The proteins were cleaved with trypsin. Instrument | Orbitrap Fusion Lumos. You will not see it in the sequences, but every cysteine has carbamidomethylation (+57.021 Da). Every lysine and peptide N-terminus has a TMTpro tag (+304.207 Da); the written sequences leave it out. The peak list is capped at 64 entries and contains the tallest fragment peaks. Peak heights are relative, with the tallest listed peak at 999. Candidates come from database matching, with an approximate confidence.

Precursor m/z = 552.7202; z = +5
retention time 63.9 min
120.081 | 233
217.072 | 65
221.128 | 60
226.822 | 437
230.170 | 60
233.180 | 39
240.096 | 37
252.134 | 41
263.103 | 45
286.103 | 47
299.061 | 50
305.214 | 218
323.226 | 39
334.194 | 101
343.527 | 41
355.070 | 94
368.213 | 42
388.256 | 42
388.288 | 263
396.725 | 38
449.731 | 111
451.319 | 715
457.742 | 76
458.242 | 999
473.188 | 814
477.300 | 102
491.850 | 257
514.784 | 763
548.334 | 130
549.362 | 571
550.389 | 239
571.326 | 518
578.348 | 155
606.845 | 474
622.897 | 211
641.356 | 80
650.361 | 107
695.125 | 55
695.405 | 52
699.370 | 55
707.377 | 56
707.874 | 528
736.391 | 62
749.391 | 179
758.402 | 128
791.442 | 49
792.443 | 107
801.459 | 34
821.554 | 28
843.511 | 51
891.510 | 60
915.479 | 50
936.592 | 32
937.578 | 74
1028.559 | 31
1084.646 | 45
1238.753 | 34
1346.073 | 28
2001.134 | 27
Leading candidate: RAMHDIIASDTFDKVK 0.99
Theoretical neutral mass: 2758.5622 Da
Mass error: +0.9 ppm
Intensity explained: 67%
Bonds covered: 11 of 15
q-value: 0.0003
Residues the ladder does not order: R1-D5
Peak annotations:
120.081 | 233 <imm(F)>
217.072 | 65 <n/a>
221.128 | 60 <n/a>
226.822 | 437 <n/a>
230.170 | 60 <n/a>
233.180 | 39 <n/a>
240.096 | 37 <n/a>
252.134 | 41 <n/a>
263.103 | 45 <internal FD>
286.103 | 47 <n/a>
299.061 | 50 <n/a>
305.214 | 218 <cleaved tag>
323.226 | 39 <n/a>
334.194 | 101 <n/a>
343.527 | 41 <b6^3>
355.070 | 94 <n/a>
368.213 | 42 <n/a>
388.256 | 42 <n/a>
388.288 | 263 <n/a>
396.725 | 38 <n/a>
449.731 | 111 <b5-NH3^2>
451.319 | 715 <y1>
457.742 | 76 <n/a>
458.242 | 999 <b5^2>
473.188 | 814 <n/a>
477.300 | 102 <n/a>
491.850 | 257 <y3^2>
514.784 | 763 <b6^2>
548.334 | 130 <internal DK>
549.362 | 571 <y4^2>
550.389 | 239 <y2>
571.326 | 518 <b7^2>
578.348 | 155 <n/a>
606.845 | 474 <b8^2>
622.897 | 211 <y5^2>
641.356 | 80 <b9-H2O^2>
650.361 | 107 <b9^2>
695.125 | 55 <n/a>
695.405 | 52 <internal FDK>
699.370 | 55 <n/a>
707.377 | 56 <n/a>
707.874 | 528 <b10^2>
736.391 | 62 <n/a>
749.391 | 179 <b11-H2O^2>
758.402 | 128 <b11^2>
791.442 | 49 <n/a>
792.443 | 107 <n/a>
801.459 | 34 <y9-NH3^2>
821.554 | 28 <n/a>
843.511 | 51 <n/a>
891.510 | 60 <n/a>
915.479 | 50 <b5>
936.592 | 32 <n/a>
937.578 | 74 <n/a>
1028.559 | 31 <b6>
1084.646 | 45 <n/a>
1238.753 | 34 <n/a>
1346.073 | 28 <n/a>
2001.134 | 27 <n/a>